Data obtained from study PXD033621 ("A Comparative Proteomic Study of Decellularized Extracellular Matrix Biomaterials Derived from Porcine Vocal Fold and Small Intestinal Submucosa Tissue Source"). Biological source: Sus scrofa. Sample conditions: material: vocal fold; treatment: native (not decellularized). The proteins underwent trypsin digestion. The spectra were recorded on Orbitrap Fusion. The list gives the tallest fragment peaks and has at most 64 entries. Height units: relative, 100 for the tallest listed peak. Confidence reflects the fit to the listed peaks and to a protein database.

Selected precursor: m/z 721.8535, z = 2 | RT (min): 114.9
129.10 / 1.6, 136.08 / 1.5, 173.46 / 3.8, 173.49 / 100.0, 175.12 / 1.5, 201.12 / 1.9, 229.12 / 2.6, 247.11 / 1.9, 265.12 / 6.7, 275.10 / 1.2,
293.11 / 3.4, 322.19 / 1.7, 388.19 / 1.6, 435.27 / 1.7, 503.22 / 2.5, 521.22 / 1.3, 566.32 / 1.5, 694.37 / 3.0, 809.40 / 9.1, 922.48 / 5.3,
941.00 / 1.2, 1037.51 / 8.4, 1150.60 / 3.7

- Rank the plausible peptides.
  #1 EYLDIDQMIFR | 99%

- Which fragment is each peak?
  y1 (175.12), y2 (322.19), y3 (435.27), y4 (566.32), y5 (694.37), y6 (809.40), y7 (922.48), y8 (1037.51), y9 (1150.60), b2 (293.11), b4 (521.22), b2-H2O (275.10), b3-H2O (388.19), b4-H2O (503.22), a2 (265.12), Y immonium (136.08)

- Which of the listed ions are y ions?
  y1, y2, y3, y4, y5, y6, y7, y8 and y9.

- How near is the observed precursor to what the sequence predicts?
  The calculated m/z equals 721.8529; accordingly, the error equals +0.9 ppm.

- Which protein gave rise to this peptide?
  Amine oxidase (A0A480YBM4), residues 227 to 237 (not unique: other genes encoding it, 24).